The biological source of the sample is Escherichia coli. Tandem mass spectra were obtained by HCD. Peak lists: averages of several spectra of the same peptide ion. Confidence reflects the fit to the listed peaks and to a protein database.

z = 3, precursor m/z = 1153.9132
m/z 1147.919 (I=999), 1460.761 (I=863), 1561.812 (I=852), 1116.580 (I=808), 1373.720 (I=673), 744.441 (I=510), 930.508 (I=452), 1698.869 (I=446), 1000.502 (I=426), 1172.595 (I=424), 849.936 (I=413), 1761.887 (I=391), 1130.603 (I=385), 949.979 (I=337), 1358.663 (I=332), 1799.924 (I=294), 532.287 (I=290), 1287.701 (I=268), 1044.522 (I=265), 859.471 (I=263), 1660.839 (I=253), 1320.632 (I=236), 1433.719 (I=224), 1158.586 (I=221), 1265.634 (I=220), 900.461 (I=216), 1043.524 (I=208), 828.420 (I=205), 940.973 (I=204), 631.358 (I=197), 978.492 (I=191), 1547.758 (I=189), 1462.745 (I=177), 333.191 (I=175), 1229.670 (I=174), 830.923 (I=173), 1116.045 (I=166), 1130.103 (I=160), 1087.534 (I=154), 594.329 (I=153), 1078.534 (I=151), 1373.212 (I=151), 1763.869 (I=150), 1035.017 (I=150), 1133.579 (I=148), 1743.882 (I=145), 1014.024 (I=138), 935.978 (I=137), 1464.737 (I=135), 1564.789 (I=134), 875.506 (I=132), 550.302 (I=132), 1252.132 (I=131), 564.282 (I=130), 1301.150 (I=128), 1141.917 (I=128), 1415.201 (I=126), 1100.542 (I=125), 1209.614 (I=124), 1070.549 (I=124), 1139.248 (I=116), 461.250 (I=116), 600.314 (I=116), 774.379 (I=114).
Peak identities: 333.191 -> y3 +GTR | 461.250 -> y4 +Q | 532.287 -> y5 +A | 631.358 -> y6 +V | 744.441 -> y7 +I | 859.471 -> y8 +D | 930.508 -> y9 +A | 1116.580 -> y10 +W | 1229.670 -> y11 +L | 1373.720 -> y13 +SG | 1460.761 -> y14 +S | 1561.812 -> y15 +T | 1698.869 -> y16 +H | 849.936 -> y16(2+) | 1799.924 -> y17 +T | 900.461 -> y17(2+) | 1014.024 -> y19(2+) +NL | 1373.212 -> y27(2+) | 600.314 -> b6 | 1043.524 -> b11 | 1100.542 -> b12 +G | 1320.632 -> b14 +GY | 1433.719 -> b15 +L | 1547.758 -> b16 +N | 774.379 -> b16(2+) | 1660.839 -> b17 +L | 830.923 -> b17(2+) | 1761.887 -> b18 +T | 949.979 -> b19(2+) +H | 1000.502 -> b20(2+) +T | 1087.534 -> b22(2+) +SS | 1116.045 -> b23(2+) +G | 1172.595 -> b24(2+) +L | 1265.634 -> b25(2+) +W | 1301.150 -> b26(2+) +A | 1358.663 -> b27(2+) +D | 1415.201 -> b28(2+) +I | 1464.737 -> b29(2+) +V | 1743.882 -> b18-18 | 940.973 -> b19-18(2+) | 1035.017 -> b21-18(2+) | 1078.534 -> b22-18(2+) | 1147.919 -> prec-18(3+) | 1044.522 -> b11 13C
Peptide: AGTVRDDAGSLGGYLNLTHTSSGLWADIVAQGTR [0.99]
Mods: none | Elemental formula: C148H235N45O51 | Bond coverage: 22 of 33 | Residues whose order the peaks leave open: A1-D6, A8-L11, G13-Y14, G32-R34